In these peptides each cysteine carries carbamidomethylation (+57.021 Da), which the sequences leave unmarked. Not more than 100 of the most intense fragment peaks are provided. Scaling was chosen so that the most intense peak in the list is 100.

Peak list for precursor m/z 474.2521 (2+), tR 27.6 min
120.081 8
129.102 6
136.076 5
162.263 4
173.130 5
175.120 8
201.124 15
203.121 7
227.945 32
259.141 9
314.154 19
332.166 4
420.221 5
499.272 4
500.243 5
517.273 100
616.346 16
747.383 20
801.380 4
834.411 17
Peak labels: 173.130 a2, 175.120 y1, 201.124 b2, 259.141 y5²⁺, 314.154 b3-H2O, 332.166 b3, 420.221 y4, 499.272 y5-H2O, 500.243 y5-NH3, 517.273 y5, 616.346 y6, 747.383 y7, 834.411 y8
Sequence: LSMVPSSAR
ID confidence: very strong, 99%
Formula: C39H70N12O13S; Monoisotopic mass: 946.4906 Da; Error: -1.0 ppm; Cleavages seen: 6 of 8; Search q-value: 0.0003; Taxon: Mus musculus; Order not fixed by the main ion series: S6-A8

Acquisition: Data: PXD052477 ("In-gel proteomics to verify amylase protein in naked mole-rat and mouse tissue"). The study's record names Mus musculus and Heterocephalus glaber. Experimental condition: extract: in-gel tryptic digest. Digestion enzyme: trypsin. Fragmentation: HCD; instrument: Orbitrap Exploris 480.